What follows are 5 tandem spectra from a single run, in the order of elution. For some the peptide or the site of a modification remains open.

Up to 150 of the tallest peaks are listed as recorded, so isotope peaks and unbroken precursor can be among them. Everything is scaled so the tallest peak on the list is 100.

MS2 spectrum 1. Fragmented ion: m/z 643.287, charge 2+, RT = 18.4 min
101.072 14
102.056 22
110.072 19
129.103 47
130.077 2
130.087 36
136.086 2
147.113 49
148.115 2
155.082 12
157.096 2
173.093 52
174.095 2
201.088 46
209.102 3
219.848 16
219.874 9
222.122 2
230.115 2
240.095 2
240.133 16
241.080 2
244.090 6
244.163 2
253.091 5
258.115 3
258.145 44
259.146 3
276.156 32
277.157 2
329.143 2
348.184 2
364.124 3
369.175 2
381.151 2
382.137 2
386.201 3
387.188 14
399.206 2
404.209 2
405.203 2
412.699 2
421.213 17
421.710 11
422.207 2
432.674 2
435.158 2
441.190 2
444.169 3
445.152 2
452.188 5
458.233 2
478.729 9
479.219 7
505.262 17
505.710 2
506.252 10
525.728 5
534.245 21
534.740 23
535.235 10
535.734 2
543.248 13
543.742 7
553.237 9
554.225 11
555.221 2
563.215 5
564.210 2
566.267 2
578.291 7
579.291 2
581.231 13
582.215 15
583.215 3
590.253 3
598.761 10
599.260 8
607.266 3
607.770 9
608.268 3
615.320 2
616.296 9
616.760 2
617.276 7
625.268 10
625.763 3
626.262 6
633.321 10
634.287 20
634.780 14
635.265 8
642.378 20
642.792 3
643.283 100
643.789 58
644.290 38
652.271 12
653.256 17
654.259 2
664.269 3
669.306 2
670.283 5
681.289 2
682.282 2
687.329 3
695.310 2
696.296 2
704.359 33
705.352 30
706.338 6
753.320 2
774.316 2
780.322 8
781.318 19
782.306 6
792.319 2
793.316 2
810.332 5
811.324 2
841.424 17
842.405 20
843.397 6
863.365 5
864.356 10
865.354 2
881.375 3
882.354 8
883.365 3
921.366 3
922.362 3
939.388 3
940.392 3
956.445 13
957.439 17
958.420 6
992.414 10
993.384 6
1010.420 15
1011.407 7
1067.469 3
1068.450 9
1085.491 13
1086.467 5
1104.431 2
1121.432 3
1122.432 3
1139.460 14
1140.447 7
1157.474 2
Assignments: 147.113 is y1 +K; 276.156 is y2 +E; 505.262 is y4 +TQ; 633.321 is y5 +Q; 704.359 is y6 +A; 841.424 is y7 +H; 421.213 is y7²⁺; 956.445 is y8 +D; 478.729 is y8²⁺; 1085.491 is y9 +Q[Deamidated]; 543.248 is y9²⁺; 607.770 is y10²⁺ +E; 201.088 is b2 +AE; 445.152 is b4 +Q[Deamidated]D; 582.215 is b5 +H; 653.256 is b6 +A; 781.318 is b7 +Q; 882.354 is b8 +T; 1010.420 is b9 +Q; 505.710 is b9²⁺; 1139.460 is b10 +E; 129.103 is y1-H2O; 130.087 is y1-NH3; 258.145 is y2-H2O; 386.201 is y3-H2O; 387.188 is y3-NH3; 616.296 is y5-NH3; 687.329 is y6-NH3; 412.699 is y7-NH3²⁺; 1067.469 is y9-H2O; 1068.450 is y9-NH3; 534.245 is y9-H2O²⁺; 534.740 is y9-NH3²⁺; 598.761 is y10-H2O²⁺; 564.210 is b5-H2O; 864.356 is b8-H2O; 432.674 is b8-H2O²⁺; 992.414 is b9-H2O; 993.384 is b9-NH3; 1122.432 is b10-NH3; 173.093 is a2; 554.225 is a5; 753.320 is a7; 634.287 is prec-H2O²⁺; 634.780 is prec-NH3²⁺; 643.283 is prec²⁺; 209.102 is internal-HA; 230.115 is internal-QT; 253.091 is internal-DH; 382.137 is internal-Q[Deamidated]DH; 452.188 is internal-DHAQ; 101.072 is immonium Q; 102.056 is immonium E; 110.072 is immonium H; 148.115 is y1+i; 174.095 is a2+i; 259.146 is y2-H2O+i; 277.157 is y2+i; 421.710 is y7²⁺+i; 583.215 is b5+i; 599.260 is y10-H2O²⁺+i; 608.268 is y10²⁺+i; 643.789 is prec²⁺+i; 644.290 is prec²⁺+2i; 654.259 is b6+i; 865.354 is b8-H2O+i; 883.365 is b8+i
Peptide: AEQ[Deamidated]DHAQTQEK (leaning) / AEQDHAQTQ[Deamidated]EK (doubtful)
The site of the modification is ambiguous.

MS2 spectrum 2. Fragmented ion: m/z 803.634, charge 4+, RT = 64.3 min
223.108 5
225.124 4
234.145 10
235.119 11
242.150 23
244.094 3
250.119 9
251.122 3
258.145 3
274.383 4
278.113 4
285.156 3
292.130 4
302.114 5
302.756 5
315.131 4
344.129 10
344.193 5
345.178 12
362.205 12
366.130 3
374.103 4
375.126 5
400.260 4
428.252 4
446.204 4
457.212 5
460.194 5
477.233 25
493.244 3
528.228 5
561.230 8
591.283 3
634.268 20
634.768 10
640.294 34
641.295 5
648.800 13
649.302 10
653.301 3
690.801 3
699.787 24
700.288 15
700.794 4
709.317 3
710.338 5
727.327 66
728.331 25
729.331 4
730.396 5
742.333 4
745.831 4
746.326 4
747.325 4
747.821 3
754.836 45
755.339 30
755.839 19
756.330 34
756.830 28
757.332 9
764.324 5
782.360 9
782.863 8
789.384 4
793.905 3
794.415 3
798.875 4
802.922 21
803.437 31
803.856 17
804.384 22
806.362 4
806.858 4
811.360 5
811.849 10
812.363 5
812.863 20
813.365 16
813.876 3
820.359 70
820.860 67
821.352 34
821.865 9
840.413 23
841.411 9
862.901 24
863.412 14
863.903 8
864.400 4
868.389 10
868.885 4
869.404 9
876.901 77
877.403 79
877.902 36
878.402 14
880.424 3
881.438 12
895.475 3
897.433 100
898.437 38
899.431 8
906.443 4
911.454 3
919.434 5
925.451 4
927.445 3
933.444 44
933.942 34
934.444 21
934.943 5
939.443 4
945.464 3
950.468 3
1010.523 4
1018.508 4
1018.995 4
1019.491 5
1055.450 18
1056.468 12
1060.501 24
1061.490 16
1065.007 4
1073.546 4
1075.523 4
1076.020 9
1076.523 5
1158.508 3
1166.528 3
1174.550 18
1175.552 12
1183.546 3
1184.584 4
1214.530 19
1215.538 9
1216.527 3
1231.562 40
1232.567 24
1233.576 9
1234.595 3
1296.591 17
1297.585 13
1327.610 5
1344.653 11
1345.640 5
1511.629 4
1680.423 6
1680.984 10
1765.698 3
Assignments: 234.145 is y2 +SK; 362.205 is y3 +Q; 477.233 is y4 +D; 640.294 is y5 +Y; 727.327 is y6 +S; 840.413 is y7 +L; 897.433 is y8 +G; 1060.501 is y9 +Y; 1174.550 is y10 +N; 1231.562 is y11 +G; 1344.653 is y12 +L; 242.150 is b2 +IQ; 881.438 is b9; 591.283 is b11²⁺ +WN; 1296.591 is b12 +D; 648.800 is b12²⁺; 754.836 is b14²⁺ +PD; 820.359 is b15²⁺ +M; 876.901 is b16²⁺ +L; 933.444 is b17²⁺ +L; 1075.523 is b20²⁺ +LGN; 344.193 is y3-H2O; 345.178 is y3-NH3; 709.317 is y6-H2O; 1214.530 is y11-NH3; 1327.610 is y12-NH3; 225.124 is b2-NH3; 745.831 is b14-H2O²⁺; 811.360 is b15-H2O²⁺; 811.849 is b15-NH3²⁺; 868.389 is b16-NH3²⁺; 798.875 is prec-NH3⁴⁺; 235.119 is internal-PH; 244.094 is internal-DQ; 250.119 is internal-NY-CO; 258.145 is internal-GLS; 278.113 is internal-NY; 285.156 is internal-LGN; 344.129 is internal-PDM; 366.130 is internal-SYD; 457.212 is internal-PDML; 251.122 is internal-NY-CO+i; 641.295 is y5+i; 649.302 is b12²⁺+i; 728.331 is y6+i; 729.331 is y6+2i; 746.326 is b14-H2O²⁺+i; 755.339 is b14²⁺+i; 755.839 is b14²⁺+2i; 820.860 is b15²⁺+i; 841.411 is y7+i; 868.885 is b16-NH3²⁺+i; 877.403 is b16²⁺+i; 877.902 is b16²⁺+2i; 878.402 is b16²⁺+3i; 898.437 is y8+i; 933.942 is b17²⁺+i; 934.444 is b17²⁺+2i; 934.943 is b17²⁺+3i; 1076.020 is b20²⁺+i; 1076.523 is b20²⁺+2i; 1175.552 is y10+i; 1215.538 is y11-NH3+i; 1232.567 is y11+i; 1233.576 is y11+2i; 1297.585 is b12+i
Peptide: IQPHGGPGHWNDPDMLLLGNYGLSYDQSK as its M+2 isotope (confident)
Modified residues: none; Calculated mass: 3208.5036 Da; From protein: Alpha-galactosidase (CT24026, Q7K127)

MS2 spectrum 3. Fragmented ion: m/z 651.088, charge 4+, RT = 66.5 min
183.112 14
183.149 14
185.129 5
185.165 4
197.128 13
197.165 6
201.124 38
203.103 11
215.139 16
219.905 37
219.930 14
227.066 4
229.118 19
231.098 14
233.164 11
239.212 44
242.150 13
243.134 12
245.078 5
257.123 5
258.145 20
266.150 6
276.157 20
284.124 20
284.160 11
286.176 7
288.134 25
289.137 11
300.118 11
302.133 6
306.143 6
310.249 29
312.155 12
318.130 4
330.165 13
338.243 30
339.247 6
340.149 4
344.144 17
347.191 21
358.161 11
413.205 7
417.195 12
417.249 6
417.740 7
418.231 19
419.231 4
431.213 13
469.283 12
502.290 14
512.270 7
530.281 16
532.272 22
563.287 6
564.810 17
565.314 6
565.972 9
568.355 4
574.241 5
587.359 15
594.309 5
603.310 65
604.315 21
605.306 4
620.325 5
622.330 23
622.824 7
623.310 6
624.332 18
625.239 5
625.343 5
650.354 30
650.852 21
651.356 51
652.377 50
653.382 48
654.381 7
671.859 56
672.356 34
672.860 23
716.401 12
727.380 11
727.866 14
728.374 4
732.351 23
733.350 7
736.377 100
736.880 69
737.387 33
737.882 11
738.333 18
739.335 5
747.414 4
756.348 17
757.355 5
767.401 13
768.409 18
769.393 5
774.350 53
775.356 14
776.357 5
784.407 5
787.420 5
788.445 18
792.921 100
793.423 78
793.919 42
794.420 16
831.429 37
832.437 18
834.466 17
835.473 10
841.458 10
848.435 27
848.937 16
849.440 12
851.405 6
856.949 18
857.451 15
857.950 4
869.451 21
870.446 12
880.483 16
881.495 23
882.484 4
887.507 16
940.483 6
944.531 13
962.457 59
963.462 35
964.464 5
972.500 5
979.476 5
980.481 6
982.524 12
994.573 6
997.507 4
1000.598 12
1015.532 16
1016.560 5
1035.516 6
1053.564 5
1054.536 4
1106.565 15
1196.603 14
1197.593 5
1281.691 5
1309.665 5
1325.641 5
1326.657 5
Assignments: 276.157 is y2 +EK; 347.191 is y3 +A; 418.231 is y4 +A; 532.272 is y5 +N; 603.310 is y6 +A; 716.401 is y7 +I; 787.420 is y8 +A; 972.500 is y10 +AN; 564.810 is y11²⁺ +R; 622.330 is y12²⁺ +D; 671.859 is y13²⁺ +V; 736.377 is y14²⁺ +E; 792.921 is y15²⁺ +L; 856.949 is y16²⁺ +Q; 1035.516 is y19²⁺ +EDL; 201.124 is b2 +LS; 431.213 is b4 +TE; 530.281 is b5 +V; 774.350 is b7 +ED; 258.145 is y2-H2O; 330.165 is y3-NH3; 727.380 is y14-H2O²⁺; 727.866 is y14-NH3²⁺; 784.407 is y15-NH3²⁺; 848.435 is y16-NH3²⁺; 183.112 is b2-H2O; 284.160 is b3-H2O; 413.205 is b4-H2O; 512.270 is b5-H2O; 756.348 is b7-H2O; 502.290 is a5; 185.129 is internal-AI; 203.103 is internal-TE-CO; 215.139 is internal-LE-CO; 227.066 is internal-ED-H2O; 229.118 is internal-EV; 231.098 is internal-TE; 242.150 is internal-LQ; 243.134 is internal-LE; 245.078 is internal-ED; 257.123 is internal-ANA; 300.118 is internal-STE-H2O; 318.130 is internal-STE; 340.149 is internal-EVE-H2O; 344.144 is internal-VED; 358.161 is internal-EVE; 417.195 is internal-STEV; 419.231 is y4+i; 565.314 is y11²⁺+i; 604.315 is y6+i; 672.356 is y13²⁺+i; 672.860 is y13²⁺+2i; 728.374 is y14-NH3²⁺+i; 736.880 is y14²⁺+i; 737.387 is y14²⁺+2i; 737.882 is y14²⁺+3i; 757.355 is b7-H2O+i; 775.356 is b7+i; 776.357 is b7+2i; 793.423 is y15²⁺+i; 793.919 is y15²⁺+2i; 794.420 is y15²⁺+3i; 848.937 is y16-NH3²⁺+i; 849.440 is y16-NH3²⁺+2i; 857.451 is y16²⁺+i; 857.950 is y16²⁺+2i
Peptide: LSTEVEDLQLEVDRANAIANAAEK as its M+2 isotope (confident)
Modified residues: none; Calculated mass: 2598.3137 Da

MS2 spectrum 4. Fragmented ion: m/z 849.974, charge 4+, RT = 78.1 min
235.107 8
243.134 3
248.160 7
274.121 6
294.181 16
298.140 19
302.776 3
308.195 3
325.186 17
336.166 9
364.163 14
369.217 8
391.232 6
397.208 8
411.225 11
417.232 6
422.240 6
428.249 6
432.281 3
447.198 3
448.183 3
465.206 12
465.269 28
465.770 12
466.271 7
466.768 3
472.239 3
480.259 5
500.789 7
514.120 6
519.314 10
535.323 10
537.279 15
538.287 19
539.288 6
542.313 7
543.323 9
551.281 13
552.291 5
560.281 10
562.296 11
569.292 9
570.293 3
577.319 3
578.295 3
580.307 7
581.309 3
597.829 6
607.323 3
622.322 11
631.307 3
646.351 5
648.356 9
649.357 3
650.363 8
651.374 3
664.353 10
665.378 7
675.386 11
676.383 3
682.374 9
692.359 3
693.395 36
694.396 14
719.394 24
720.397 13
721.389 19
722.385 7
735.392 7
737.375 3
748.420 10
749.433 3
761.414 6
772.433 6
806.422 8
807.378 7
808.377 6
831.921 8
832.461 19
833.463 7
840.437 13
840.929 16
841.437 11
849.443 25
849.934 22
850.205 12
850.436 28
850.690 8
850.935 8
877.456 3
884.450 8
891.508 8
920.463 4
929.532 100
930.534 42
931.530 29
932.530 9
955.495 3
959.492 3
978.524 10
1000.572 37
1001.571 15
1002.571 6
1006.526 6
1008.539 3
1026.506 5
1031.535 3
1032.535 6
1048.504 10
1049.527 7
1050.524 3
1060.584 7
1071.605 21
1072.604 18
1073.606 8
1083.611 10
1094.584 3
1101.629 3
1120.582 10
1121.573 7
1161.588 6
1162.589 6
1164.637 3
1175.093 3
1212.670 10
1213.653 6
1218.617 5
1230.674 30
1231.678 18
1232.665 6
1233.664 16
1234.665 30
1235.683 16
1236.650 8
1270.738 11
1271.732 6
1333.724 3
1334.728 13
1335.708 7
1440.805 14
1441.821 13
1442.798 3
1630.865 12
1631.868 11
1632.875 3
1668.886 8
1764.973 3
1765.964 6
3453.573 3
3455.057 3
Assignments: 248.160 is y2 +TK; 432.281 is y4 +AI; 519.314 is y5 +S; 648.356 is y6 +E; 719.394 is y7 +A; 832.461 is y8 +L; 929.532 is y9 +P; 465.269 is y9²⁺; 1071.605 is y11 +AA; 1234.665 is y12 +Y; 1333.724 is y13 +V; 1630.865 is y16 +PEA; 243.134 is b2 +EI; 580.307 is b5 +VTH; 693.395 is b6 +L; 1000.572 is b9 +PPL; 500.789 is b9²⁺; 1101.629 is b10 +T; 1230.674 is b11 +E; 664.353 is b12²⁺ +P; 1440.805 is b13 +L; 1764.973 is b16 +PNL; 1233.664 is b23²⁺; 562.296 is b5-H2O; 675.386 is b6-H2O; 772.433 is b7-H2O; 1083.611 is b10-H2O; 542.313 is b10-H2O²⁺; 1212.670 is b11-H2O; 235.107 is internal-YA; 298.140 is internal-PEA; 308.195 is internal-LPP; 325.186 is internal-LPN; 397.208 is internal-PEAV; 411.225 is internal-LPEA; 422.240 is internal-PLPN; 535.323 is internal-PLPNL; 538.287 is internal-PPLTE; 551.281 is internal-PNLPE; 569.292 is internal-PLAESA; 622.322 is internal-PNLPEA; 631.307 is internal-PEAVYA; 651.374 is internal-PLTEPL; 465.770 is y9²⁺+i; 466.271 is y9²⁺+2i; 466.768 is y9²⁺+3i; 539.288 is internal-PPLTE+i; 570.293 is internal-PLAESA+i; 581.309 is b5+i; 649.357 is y6+i; 650.363 is y6+2i; 694.396 is b6+i; 720.397 is y7+i; 833.463 is y8+i; 930.534 is y9+i; 931.530 is y9+2i; 932.530 is y9+3i; 1001.571 is b9+i; 1002.571 is b9+2i; 1072.604 is y11+i; 1073.606 is y11+2i; 1231.678 is b11+i; 1334.728 is y13+i; 1631.868 is y16+i; 1632.875 is y16+2i; 1765.964 is b16+i
Peptide: EIVTHLPPLTEPLPNLPEAVYAAPLAESAITK as its M+2 isotope (fairly confident) / EIVTHLPPLTEPLPN[Deamidated]LPEAVYAAPLAESAITK as its M+1 isotope (doubtful)
A deamidated peptide is hard to tell from a heavier isotope of the unmodified one.
Modified residues: none; Calculated mass: 3393.8436 Da; From protein: Mitochondrial-processing peptidase subunit alpha (Mppa, Q7K3W2)

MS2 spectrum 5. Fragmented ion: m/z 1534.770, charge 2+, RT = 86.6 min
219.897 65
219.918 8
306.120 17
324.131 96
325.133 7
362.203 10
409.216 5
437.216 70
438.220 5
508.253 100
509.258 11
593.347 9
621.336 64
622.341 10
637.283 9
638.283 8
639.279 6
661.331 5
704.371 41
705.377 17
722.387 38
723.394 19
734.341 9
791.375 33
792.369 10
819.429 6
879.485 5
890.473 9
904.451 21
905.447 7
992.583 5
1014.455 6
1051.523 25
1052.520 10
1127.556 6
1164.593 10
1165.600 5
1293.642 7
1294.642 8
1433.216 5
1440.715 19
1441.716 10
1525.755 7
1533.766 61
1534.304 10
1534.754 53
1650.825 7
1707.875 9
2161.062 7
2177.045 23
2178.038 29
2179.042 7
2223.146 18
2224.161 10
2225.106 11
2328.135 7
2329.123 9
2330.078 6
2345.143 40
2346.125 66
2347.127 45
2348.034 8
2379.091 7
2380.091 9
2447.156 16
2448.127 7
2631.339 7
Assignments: 362.203 is y3 +NTK; 734.341 is y6 +GWE; 791.375 is y7 +G; 904.451 is y8 +L; 1051.523 is y9 +F; 1164.593 is y10 +I; 1293.642 is y11 +E; 1440.715 is y12 +F; 1650.825 is y14 +PI; 1707.875 is y15 +G; 2177.045 is y19; 2345.143 is y21 +PA; 324.131 is b3 +DAH; 437.216 is b4 +L; 508.253 is b5 +A; 621.336 is b6 +L; 722.387 is b7 +T; 819.429 is b8 +P; 890.473 is b9 +A; 2328.135 is y21-NH3; 306.120 is b3-H2O; 704.371 is b7-H2O; 409.216 is a4; 1533.766 is prec²⁺; 325.133 is b3+i; 438.220 is b4+i; 509.258 is b5+i; 622.341 is b6+i; 705.377 is b7-H2O+i; 723.394 is b7+i; 905.447 is y8+i; 1052.520 is y9+i; 1165.600 is y10+i; 1294.642 is y11+i; 1441.716 is y12+i; 2178.038 is y19+i; 2179.042 is y19+2i; 2329.123 is y21-NH3+i
Peptide: DAHLALTPAPEENGPIFEIFLGGWENTK as its M+2 isotope (fairly confident) / DAHLALTPAPEEN[Deamidated]GPIFEIFLGGWENTK as its M+1 isotope (doubtful)
A deamidated peptide is hard to tell from a heavier isotope of the unmodified one.
Modified residues: none; Calculated mass: 3065.5135 Da

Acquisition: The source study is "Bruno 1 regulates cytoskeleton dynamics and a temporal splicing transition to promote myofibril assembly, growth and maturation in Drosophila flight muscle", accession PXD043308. Sample species: Drosophila melanogaster. The sample: material: flight muscle. Proteins were digested with trypsin. Spectra from Q Exactive HF, fragmentation method HCD.